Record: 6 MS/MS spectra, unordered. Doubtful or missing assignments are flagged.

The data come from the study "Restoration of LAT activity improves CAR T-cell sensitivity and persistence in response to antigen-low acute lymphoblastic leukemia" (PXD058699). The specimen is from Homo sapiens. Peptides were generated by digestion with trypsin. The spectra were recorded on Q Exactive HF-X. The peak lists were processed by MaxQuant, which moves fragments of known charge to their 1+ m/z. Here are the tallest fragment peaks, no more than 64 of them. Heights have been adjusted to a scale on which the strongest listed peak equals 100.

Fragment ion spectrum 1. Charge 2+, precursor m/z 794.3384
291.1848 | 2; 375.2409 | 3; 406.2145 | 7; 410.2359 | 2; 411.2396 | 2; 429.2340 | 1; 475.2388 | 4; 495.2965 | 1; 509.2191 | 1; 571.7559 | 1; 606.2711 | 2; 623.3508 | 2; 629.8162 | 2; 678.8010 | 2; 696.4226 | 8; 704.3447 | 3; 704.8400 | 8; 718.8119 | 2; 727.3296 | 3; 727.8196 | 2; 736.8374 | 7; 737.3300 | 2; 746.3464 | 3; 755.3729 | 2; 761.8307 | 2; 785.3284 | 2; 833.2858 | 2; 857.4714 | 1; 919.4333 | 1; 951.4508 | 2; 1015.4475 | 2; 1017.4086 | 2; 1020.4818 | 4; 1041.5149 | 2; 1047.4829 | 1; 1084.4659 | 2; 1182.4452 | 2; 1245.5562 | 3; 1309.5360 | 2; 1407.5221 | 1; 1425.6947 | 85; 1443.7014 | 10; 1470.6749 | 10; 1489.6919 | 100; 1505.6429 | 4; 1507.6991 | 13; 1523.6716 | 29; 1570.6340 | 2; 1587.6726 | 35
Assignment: R[+6.0201]QDS[+79.9663]MEALQM[+15.9949]DR[+6.0201]
Probability: 0.90
Bonds covered: 6 of 11
Organism: Homo sapiens
Assignments:
- b2, 291.1848
- b3, 406.2145
- b4-H3PO4, 475.2388
- b5-H3PO4, 606.2711
- y6, 755.3729
- prec-H2O++, 785.3284
- b6, 833.2858
- b8-H3PO4, 919.4333
- y8-CH4SO, 951.4508
- y8, 1015.4475
- b8, 1017.4086
- b9-H3PO4, 1047.4829
- y9-H3PO4, 1084.4659
- y9, 1182.4452
- b11-H3PO4, 1309.5360
- b11, 1407.5221

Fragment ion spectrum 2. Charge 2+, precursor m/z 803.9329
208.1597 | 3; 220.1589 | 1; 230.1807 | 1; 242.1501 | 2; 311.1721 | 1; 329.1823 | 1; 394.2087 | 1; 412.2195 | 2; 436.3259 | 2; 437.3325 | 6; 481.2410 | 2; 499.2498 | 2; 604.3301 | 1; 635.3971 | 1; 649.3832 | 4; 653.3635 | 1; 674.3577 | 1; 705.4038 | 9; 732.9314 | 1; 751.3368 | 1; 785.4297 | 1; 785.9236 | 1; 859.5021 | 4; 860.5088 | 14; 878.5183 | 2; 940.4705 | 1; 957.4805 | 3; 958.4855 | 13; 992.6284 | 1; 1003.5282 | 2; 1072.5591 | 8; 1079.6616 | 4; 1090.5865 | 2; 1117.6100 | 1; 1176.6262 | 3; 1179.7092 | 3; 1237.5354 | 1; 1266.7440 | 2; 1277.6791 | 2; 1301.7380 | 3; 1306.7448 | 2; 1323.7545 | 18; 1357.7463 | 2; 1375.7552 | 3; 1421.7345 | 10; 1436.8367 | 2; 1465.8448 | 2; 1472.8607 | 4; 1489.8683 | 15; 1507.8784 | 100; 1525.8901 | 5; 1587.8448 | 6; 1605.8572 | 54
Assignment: AIGSTSK[+4.0251]PQES[+79.9663]PK[+4.0251]GK[+4.0251]
Probability: 0.99
Bonds covered: 6 of 14
Organism: Homo sapiens
Assignments:
- y2, 208.1597
- b3, 242.1501
- b4-H2O, 311.1721
- b4, 329.1823
- b5-H2O, 412.2195
- y4, 437.3325
- b6-H2O, 499.2498
- y5, 604.3301
- y6-H3PO4, 635.3971
- b7, 649.3832
- y12-H2O++, 674.3577
- internal PQES[+79.9663]PK[+4.0251], 751.3368
- y8-H3PO4, 860.5088
- y8-H2O, 940.4705
- y8, 958.4855
- y9-H3PO4, 992.6284
- b10, 1003.5282
- b11-H3PO4, 1072.5591
- y10-H3PO4, 1079.6616
- b13-H3PO4, 1301.7380

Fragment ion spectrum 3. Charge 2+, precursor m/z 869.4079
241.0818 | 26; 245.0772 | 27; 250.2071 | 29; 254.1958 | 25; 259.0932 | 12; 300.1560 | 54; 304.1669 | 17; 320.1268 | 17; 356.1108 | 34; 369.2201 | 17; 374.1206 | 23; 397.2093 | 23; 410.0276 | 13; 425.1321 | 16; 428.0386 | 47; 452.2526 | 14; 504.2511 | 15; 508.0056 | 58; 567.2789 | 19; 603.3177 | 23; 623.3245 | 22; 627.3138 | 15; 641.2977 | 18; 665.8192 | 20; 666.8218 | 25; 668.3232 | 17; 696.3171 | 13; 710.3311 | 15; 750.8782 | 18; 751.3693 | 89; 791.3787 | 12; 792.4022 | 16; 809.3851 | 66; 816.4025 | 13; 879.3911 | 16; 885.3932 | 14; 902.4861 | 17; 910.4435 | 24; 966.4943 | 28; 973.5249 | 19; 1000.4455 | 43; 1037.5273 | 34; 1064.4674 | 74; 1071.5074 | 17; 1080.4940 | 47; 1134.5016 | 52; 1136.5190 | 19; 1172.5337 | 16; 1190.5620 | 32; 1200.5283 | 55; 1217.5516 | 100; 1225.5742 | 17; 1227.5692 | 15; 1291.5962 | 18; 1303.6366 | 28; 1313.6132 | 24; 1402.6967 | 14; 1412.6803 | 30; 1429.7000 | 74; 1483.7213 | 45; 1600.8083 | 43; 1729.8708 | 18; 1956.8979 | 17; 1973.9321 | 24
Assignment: LADFGVAGQLTDT[+79.9663]M[+15.9949]AK[+4.0251]
Probability: 0.80
Next best: LADFGVAGQLT[+79.9663]DTM[+15.9949]AK[+4.0251] [0.10]
Positional isomers that this scan does not fully resolve.
Assignments (first sequence):
- b3, 300.1560
- internal FGV, 304.1669
- internal DFG, 320.1268
- y4-H3PO4, 452.2526
- b5, 504.2511
- y5-H3PO4, 567.2789
- b6, 603.3177
- y6-H3PO4, 668.3232
- y7, 879.3911
- y9-H3PO4, 966.4943
- y10-H3PO4, 1037.5273
- y9, 1064.4674
- y10-CH4SO, 1071.5074
- y11-NH3, 1217.5516
- y12, 1291.5962

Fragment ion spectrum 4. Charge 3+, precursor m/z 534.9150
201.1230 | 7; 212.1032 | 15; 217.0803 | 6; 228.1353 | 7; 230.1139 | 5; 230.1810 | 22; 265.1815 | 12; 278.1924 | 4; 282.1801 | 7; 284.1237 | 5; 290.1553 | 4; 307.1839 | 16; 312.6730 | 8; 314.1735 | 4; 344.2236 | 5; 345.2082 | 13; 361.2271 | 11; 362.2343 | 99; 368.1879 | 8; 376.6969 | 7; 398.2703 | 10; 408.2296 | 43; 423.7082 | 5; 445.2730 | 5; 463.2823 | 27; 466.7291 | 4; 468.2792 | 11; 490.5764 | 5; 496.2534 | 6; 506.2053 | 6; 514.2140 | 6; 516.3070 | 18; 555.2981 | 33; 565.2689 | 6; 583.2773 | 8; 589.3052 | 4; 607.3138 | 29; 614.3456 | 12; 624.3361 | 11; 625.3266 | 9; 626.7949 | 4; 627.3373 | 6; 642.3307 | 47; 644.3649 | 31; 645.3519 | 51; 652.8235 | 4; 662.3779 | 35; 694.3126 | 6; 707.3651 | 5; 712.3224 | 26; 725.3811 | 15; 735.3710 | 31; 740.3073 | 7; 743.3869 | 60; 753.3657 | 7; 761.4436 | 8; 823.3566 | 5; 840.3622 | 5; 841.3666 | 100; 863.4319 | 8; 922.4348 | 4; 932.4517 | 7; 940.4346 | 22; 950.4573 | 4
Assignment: SLR[+6.0201]EDQQSFTGS[+79.9663]R[+6.0201]
Probability: 0.80
Next best: SLR[+6.0201]EDQQSFT[+79.9663]GSR[+6.0201] [0.15]
Positional isomers that this scan does not fully resolve.
Organism: Homo sapiens
Assignments (first sequence):
- b2, 201.1230
- y3-H3PO4, 307.1839
- b6++, 368.1879
- y4-H3PO4, 408.2296
- b7-NH3++, 423.7082
- b8-H2O++, 466.7291
- y4, 506.2053
- y5-H3PO4, 555.2981
- b5-H2O, 589.3052
- b5, 607.3138
- y6-H3PO4, 642.3307
- y11-H3PO4++, 652.8235
- b6, 735.3710
- y6, 740.3073
- b7, 863.4319
- b8-H2O, 932.4517
- b8, 950.4573

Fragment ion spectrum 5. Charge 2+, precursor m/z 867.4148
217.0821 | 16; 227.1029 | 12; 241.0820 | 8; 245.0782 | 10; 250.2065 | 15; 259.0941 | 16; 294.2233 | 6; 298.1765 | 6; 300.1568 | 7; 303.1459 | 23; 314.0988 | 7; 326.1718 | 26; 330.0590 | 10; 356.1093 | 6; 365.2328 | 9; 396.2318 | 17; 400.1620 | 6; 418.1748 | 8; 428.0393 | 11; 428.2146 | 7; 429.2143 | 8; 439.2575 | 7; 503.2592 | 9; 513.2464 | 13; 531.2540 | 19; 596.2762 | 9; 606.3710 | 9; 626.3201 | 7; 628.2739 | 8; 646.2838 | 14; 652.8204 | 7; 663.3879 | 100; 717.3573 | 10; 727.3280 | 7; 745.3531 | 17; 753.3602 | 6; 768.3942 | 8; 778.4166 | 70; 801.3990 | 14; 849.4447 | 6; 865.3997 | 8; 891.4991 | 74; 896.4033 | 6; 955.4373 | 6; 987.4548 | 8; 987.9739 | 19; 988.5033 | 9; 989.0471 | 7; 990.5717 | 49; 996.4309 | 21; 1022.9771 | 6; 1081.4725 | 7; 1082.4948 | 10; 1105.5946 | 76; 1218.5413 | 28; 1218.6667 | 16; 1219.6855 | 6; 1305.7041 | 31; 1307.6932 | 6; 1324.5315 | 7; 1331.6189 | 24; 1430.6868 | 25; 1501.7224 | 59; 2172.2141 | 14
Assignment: GS[+79.9663]GFSLDVIDGPISQR[+6.0201]
Probability: 0.85
Next best: GSGFS[+79.9663]LDVIDGPISQR[+6.0201] [0.15]
Positional isomers that this scan does not fully resolve.
Bonds covered: 9 of 15
Organism: Homo sapiens
Assignments (first sequence):
- internal PIS, 298.1765
- y3, 396.2318
- b5-H3PO4, 418.1748
- b6-H3PO4, 531.2540
- y5, 606.3710
- b7-H3PO4, 646.2838
- y6, 663.3879
- b8-H3PO4, 745.3531
- y7, 778.4166
- y8, 891.4991
- y9, 990.5717
- y10, 1105.5946
- y11, 1218.6667
- y12, 1305.7041

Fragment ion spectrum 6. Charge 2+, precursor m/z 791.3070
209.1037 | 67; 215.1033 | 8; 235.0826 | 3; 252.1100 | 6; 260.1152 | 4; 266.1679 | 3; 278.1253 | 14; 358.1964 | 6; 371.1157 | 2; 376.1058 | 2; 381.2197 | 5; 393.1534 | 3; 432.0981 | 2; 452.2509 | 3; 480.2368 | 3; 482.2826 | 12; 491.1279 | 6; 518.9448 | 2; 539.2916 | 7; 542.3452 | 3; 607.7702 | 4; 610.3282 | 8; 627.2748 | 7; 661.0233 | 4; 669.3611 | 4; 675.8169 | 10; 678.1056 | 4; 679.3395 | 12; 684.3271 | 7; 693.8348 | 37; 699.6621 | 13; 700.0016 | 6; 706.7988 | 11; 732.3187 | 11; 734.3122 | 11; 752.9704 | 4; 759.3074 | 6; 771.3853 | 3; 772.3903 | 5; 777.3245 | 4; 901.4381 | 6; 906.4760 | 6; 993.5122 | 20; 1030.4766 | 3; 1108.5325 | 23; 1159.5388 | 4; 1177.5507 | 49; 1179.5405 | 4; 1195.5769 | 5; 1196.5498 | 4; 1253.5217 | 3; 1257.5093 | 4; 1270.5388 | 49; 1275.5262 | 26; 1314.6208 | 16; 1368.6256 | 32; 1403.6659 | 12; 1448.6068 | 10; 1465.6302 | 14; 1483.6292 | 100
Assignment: AHS[+79.9663]DSNLS[+79.9663]ASAAER[+6.0201]
Probability: 0.99
Bonds covered: 8 of 13
Organism: Homo sapiens
Assignments:
- b2, 209.1037
- b3-H3PO4, 278.1253
- b3, 376.1058
- y3, 381.2197
- b4-H3PO4, 393.1534
- y4, 452.2509
- b4, 491.1279
- y5, 539.2916
- y6, 610.3282
- y7-H3PO4, 679.3395
- y13-H3PO4++, 706.7988
- y7-H2O, 759.3074
- y7, 777.3245
- y9-H3PO4, 906.4760
- y10-H3PO4, 993.5122
- y11-H3PO4, 1108.5325
- y12-H3PO4, 1275.5262